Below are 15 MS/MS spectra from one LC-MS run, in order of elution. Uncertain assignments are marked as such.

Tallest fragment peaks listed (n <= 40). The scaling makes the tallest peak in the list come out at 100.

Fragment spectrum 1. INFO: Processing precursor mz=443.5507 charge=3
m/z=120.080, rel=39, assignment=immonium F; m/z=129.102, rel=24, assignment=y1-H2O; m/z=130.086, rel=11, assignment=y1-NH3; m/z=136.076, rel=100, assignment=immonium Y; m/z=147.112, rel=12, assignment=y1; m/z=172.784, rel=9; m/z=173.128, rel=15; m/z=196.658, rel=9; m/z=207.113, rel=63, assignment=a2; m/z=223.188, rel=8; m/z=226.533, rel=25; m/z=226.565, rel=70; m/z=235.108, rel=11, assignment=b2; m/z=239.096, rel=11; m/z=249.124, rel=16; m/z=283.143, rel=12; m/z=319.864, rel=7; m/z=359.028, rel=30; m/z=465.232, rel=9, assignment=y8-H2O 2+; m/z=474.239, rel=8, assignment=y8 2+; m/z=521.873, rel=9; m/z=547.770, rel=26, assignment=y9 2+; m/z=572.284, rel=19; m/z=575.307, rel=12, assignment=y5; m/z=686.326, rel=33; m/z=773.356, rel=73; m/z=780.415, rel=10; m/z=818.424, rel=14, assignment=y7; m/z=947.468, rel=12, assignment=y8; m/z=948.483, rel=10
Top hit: AYFEDKGELEK [0.99]
Modified residues: none
Cleavages seen: 5 of 10
Measured neutral mass: 1327.630 Da
Stretches of unproven order: A1-Y2, D5-K6, G7-E10

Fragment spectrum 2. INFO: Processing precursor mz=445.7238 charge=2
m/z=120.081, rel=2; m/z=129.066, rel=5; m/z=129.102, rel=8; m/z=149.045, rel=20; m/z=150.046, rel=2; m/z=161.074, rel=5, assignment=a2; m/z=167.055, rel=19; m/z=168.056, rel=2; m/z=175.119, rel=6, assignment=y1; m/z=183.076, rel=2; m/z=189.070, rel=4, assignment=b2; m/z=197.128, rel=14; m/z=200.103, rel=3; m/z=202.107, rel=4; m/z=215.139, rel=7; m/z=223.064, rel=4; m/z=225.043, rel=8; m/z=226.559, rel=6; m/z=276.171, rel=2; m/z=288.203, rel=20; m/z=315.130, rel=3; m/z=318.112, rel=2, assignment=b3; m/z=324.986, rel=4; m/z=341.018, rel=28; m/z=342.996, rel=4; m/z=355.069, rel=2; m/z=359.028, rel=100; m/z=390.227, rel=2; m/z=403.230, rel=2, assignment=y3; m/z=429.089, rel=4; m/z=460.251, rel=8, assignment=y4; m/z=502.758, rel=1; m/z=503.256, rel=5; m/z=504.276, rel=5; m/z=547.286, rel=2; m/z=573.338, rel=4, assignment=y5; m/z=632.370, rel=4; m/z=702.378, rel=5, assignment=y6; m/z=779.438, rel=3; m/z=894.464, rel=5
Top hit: GMEIGIDR [0.90]
Modified residues: none
Cleavages seen: 5 of 7
Measured neutral mass: 889.433 Da
Stretches of unproven order: G1-M2, I6-D7
Another precursor seems to contribute: EIAQDFKTDLR, 3+, precursor 445.90. Ions: 288.203 (y2); 504.276 (y4); 632.370 (y5); 779.438 (y6); 894.464 (y7)

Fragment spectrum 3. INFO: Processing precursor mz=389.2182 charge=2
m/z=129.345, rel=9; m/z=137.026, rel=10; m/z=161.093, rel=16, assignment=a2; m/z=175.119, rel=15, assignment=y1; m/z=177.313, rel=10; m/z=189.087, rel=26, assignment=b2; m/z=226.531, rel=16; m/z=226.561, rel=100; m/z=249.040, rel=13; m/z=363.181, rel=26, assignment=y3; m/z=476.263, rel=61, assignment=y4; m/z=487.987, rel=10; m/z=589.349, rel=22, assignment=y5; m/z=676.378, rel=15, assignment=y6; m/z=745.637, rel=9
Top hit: TSILGMR [0.99]
Modified residues: none
Cleavages seen: 5 of 6
Measured neutral mass: 776.422 Da
Stretches of unproven order: G5-M6

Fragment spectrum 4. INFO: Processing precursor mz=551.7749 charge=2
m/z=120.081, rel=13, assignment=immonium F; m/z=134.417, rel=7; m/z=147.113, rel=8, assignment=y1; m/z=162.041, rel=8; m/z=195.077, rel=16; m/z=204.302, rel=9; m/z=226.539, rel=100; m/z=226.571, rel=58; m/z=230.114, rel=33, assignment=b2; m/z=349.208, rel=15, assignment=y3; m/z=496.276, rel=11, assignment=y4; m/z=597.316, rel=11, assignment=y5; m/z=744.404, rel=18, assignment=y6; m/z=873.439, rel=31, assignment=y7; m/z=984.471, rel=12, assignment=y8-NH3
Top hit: TQEFTFTTK [0.99]
Modified residues: none
Cleavages seen: 6 of 8
Measured neutral mass: 1101.535 Da
Stretches of unproven order: T1-Q2

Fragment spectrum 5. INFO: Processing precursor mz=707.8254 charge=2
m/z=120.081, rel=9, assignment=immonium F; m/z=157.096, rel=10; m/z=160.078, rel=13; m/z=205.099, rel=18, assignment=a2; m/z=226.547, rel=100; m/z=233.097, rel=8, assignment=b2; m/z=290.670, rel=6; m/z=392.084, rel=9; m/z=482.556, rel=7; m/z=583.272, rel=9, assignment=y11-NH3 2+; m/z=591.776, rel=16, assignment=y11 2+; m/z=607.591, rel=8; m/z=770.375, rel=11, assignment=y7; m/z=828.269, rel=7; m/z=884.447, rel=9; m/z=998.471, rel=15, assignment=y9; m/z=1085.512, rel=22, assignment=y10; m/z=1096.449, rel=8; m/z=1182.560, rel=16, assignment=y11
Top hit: MTPSNNGFNASFK [0.90]
Modified residues: none
Cleavages seen: 4 of 12
Measured neutral mass: 1413.636 Da
Stretches of unproven order: M1-T2, G7-K13

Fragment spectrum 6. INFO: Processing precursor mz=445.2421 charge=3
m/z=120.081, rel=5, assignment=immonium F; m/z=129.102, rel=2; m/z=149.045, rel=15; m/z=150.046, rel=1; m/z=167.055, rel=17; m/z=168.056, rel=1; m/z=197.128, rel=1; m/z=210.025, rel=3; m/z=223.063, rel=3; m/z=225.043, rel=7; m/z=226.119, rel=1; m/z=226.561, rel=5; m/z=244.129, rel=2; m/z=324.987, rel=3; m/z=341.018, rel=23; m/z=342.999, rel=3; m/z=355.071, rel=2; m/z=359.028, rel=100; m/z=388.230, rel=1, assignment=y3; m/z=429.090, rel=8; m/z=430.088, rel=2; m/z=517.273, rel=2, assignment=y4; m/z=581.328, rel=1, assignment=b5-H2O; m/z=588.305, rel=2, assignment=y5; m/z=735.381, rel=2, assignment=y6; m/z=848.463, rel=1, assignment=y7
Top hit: EIDKIFAENVR [0.90]
Modified residues: none
Cleavages seen: 5 of 10
Measured neutral mass: 1332.704 Da
Stretches of unproven order: E1-K4, N9-R11

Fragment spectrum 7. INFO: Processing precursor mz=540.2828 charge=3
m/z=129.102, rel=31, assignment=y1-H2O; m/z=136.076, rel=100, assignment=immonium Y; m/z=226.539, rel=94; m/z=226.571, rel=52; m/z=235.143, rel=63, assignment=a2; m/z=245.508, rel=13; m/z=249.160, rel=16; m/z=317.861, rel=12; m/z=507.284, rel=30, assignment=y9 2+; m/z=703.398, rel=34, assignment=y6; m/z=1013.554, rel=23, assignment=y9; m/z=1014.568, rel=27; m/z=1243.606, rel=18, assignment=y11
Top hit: VYLDDPNVGELEKK [0.60]
Measured neutral mass: 1617.827 Da

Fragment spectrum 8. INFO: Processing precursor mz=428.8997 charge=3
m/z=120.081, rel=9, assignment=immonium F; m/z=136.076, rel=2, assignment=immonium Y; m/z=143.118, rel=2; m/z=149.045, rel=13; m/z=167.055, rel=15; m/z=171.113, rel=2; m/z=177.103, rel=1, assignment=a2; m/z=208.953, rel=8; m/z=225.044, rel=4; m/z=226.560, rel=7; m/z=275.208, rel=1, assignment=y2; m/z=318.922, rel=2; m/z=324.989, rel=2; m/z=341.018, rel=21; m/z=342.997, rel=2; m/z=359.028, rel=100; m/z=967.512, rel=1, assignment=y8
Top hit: FGLAYTDLEKK [0.60]
Measured neutral mass: 1283.677 Da

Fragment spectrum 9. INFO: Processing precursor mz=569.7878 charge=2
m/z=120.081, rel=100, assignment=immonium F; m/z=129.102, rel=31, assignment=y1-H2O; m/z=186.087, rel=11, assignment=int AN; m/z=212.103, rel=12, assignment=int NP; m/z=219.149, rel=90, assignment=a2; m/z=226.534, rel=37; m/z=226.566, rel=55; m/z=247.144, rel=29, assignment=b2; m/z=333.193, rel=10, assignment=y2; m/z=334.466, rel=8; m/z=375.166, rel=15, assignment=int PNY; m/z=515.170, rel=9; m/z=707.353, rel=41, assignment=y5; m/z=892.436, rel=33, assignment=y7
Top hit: FVANPNYWK [0.90]
Modified residues: none
Cleavages seen: 3 of 8
Measured neutral mass: 1137.561 Da
Stretches of unproven order: F1-V2, A3-N4, P5-Y7, W8-K9

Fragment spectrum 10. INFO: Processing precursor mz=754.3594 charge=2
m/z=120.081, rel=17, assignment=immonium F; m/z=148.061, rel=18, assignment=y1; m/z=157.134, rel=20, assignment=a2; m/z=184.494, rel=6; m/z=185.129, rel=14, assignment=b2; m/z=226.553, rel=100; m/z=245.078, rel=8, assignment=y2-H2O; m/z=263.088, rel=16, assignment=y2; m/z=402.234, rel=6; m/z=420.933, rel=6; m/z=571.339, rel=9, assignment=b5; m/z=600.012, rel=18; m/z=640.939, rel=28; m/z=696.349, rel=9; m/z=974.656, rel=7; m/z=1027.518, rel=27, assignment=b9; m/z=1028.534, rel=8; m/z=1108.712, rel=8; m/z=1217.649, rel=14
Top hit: AIVMRPETEFADE [0.90]
Modified residues: none
Cleavages seen: 5 of 12
Measured neutral mass: 1506.704 Da
Stretches of unproven order: A1-I2, V3-R5, P6-E9, F10-A11

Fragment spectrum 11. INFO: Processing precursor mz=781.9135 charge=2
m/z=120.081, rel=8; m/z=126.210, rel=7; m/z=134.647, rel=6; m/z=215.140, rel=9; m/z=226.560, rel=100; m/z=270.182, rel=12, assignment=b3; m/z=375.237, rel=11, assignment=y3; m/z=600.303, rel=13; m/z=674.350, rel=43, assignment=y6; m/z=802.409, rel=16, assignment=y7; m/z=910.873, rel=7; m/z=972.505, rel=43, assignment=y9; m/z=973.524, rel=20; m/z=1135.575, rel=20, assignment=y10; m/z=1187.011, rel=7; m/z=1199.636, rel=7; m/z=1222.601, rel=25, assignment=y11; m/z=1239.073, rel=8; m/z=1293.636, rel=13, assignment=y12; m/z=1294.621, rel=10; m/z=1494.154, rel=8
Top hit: VGIASYGLQPSDTVR [0.99]
Modified residues: none
Cleavages seen: 7 of 14
Measured neutral mass: 1561.812 Da
Stretches of unproven order: V1-I3, G7-L8, P10-D12, T13-R15

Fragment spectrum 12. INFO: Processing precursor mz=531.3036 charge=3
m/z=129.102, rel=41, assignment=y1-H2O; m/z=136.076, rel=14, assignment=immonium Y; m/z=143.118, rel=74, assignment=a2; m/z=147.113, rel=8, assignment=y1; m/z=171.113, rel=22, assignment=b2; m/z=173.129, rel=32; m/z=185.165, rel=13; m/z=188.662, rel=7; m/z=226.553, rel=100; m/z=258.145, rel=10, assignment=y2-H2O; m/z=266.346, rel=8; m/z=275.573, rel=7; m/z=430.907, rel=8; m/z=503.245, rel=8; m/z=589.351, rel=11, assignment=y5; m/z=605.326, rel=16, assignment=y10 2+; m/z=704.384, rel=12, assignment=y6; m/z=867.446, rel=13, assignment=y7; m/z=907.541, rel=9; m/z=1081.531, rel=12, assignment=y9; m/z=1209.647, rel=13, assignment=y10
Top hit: AVIVKDVYDTLVEK [0.99]
Modified residues: none
Cleavages seen: 7 of 13
Measured neutral mass: 1590.889 Da
Stretches of unproven order: A1-V2, I3-V4, D6-V7, T10-E13

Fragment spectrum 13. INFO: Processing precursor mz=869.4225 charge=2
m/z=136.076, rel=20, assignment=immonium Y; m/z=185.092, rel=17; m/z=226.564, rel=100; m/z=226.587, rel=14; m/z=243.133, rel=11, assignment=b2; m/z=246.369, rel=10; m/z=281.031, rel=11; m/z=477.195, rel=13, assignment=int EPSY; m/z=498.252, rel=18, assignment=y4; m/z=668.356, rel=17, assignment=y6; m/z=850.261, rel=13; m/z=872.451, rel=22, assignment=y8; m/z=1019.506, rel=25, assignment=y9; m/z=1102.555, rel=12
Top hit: IEPSYEFGFGLSYTK [0.90]
Modified residues: none
Cleavages seen: 5 of 14
Measured neutral mass: 1736.830 Da
Stretches of unproven order: I1-E2, P3-E6, G8-F9, G10-L11, S12-K15

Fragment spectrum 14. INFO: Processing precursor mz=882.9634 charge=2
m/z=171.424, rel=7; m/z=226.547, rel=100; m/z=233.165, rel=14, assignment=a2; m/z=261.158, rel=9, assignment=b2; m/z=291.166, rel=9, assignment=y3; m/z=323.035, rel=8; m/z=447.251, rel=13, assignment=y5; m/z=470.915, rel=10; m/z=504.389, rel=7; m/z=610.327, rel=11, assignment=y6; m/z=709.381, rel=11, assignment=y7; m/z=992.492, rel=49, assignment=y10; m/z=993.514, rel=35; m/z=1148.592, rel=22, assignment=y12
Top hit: LFENLGVPADVYGVGSK [0.90]
Modified residues: none
Cleavages seen: 7 of 16
Measured neutral mass: 1763.912 Da
Stretches of unproven order: L1-F2, E3-L5, G6-V7, P8-D10, G13-V14, G15-K17

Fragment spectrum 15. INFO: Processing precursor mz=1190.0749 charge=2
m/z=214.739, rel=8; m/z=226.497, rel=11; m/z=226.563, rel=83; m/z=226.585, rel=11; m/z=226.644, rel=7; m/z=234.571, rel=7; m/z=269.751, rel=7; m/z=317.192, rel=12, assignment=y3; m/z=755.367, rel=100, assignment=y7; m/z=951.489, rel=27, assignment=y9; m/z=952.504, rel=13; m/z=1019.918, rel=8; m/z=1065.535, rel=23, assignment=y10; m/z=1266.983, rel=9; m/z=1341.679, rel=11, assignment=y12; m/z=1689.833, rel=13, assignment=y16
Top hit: VAGFEWGSGFYINPVPPEDAAR [0.90]
Modified residues: none
Cleavages seen: 6 of 21
Measured neutral mass: 2378.135 Da
Stretches of unproven order: V1-W6, G7-F10, Y11-I12, P14-V15, P16-D19, A20-R22

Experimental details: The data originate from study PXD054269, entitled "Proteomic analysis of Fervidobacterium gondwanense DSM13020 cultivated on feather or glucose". The biological material was derived from Fervidobacterium gondwanense DSM 13020. Recorded for this sample: strain: DSM 13020; genome: CP126501. Digestion of the proteins employed trypsin. The mass spectrometer used for acquisition was Orbitrap Exploris 480.